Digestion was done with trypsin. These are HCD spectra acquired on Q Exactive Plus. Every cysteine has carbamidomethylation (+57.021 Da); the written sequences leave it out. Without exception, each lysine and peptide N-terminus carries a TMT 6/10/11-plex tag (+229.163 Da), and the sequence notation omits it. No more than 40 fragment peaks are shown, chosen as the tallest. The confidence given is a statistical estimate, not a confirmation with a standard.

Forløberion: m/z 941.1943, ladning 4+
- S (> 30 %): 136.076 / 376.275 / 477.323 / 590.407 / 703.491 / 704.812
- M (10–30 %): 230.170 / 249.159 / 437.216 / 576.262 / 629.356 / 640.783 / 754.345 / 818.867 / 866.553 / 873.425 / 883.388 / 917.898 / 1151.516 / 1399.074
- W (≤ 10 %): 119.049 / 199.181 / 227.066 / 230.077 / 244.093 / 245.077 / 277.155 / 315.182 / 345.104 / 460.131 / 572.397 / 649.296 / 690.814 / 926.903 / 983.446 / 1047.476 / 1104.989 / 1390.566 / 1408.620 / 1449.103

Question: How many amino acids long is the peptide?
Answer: Residue count: 27.

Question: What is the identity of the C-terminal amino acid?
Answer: Lysine, K.

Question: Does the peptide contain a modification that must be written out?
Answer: No, none.

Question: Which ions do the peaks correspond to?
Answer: 376.275 y1 +K; 477.323 y2 +T; 590.407 y3 +L; 703.491 y4 +I; 866.553 y5 +Y; 629.356 b3 +RQD; 315.182 b3^2; 873.425 b5 +ED; 437.216 b5^2; 1151.516 b7 +YD; 576.262 b7^2; 640.783 b8^2 +E; 1408.620 b9 +Q; 704.812 b9^2; 754.345 b10^2 +V; 818.867 b11^2 +E; 883.388 b12^2 +E; 926.903 b13^2 +S; 983.446 b14^2 +L; 1047.476 b15^2 +Q; 1104.989 b16^2 +D; 1399.074 b21^2; 572.397 y3-H2O; 917.898 b13-H2O^2; 1390.566 b21-NH3^2; 227.066 internal DE-H2O; 230.077 internal DN; 244.093 internal QD; 245.077 internal DE; 249.159 internal YI-CO; 277.155 internal YI; 345.104 internal DDN; 460.131 internal DDND; 136.076 immonium Y; 230.170 whole tag

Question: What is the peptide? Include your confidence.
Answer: RQDEDYDEQVEESLQDEDDNDVYILTK
Assignment confidence: high, 99%

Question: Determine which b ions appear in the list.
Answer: b3, b5, b7, b8, b9, b10, b11, b12, b13, b14, b15, b16 and b21.

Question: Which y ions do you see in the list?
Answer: y1, y2, y3, y4 and y5.

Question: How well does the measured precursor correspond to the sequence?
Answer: Computed m/z 941.1943, giving 0.0 ppm error.